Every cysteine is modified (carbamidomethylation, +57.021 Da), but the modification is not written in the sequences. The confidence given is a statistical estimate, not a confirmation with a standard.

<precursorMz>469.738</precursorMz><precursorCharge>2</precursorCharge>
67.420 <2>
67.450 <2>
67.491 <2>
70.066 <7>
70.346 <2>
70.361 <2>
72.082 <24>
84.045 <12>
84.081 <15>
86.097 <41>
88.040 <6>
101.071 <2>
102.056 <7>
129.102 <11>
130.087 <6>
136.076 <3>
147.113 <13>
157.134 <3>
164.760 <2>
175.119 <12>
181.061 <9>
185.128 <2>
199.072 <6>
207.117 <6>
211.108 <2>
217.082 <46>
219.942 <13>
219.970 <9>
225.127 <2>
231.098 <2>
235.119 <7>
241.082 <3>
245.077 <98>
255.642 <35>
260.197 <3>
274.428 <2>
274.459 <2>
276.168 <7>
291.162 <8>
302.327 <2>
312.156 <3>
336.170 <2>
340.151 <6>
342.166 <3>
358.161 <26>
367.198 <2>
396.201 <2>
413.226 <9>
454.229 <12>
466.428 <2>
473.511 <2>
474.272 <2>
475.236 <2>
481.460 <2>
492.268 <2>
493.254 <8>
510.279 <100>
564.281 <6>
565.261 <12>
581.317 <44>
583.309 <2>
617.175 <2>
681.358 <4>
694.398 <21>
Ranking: {"DELAPHTR": "99%"}
Elemental formula: C39H63N13O14
Bond coverage: 6 of 7
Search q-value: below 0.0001
Measured neutral mass: 937.461 Da
Fragment annotation:
Imm-P	70.066
Imm-E-H2O	84.045
Imm-L/I	86.097
a1	88.040
Imm-E	102.056
int LA-CO	157.134
y1	175.119
int LA	185.128
a2	217.082
int PH	235.119
b2	245.077
y4(2+)	255.642
y2	276.168
y5(2+)	291.162
b3-H2O	340.151
b3	358.161
y3-NH3	396.201
y3	413.226
y4-H2O	492.268
y4-NH3	493.254
y4	510.279
y5	581.317
y6	694.398

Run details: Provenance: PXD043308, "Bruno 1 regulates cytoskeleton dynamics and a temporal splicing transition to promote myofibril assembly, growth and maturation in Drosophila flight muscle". The sample was taken from Drosophila melanogaster. The sample: material: flight muscle. Digested with trypsin. MS2 spectra: HCD, acquired on Q Exactive HF.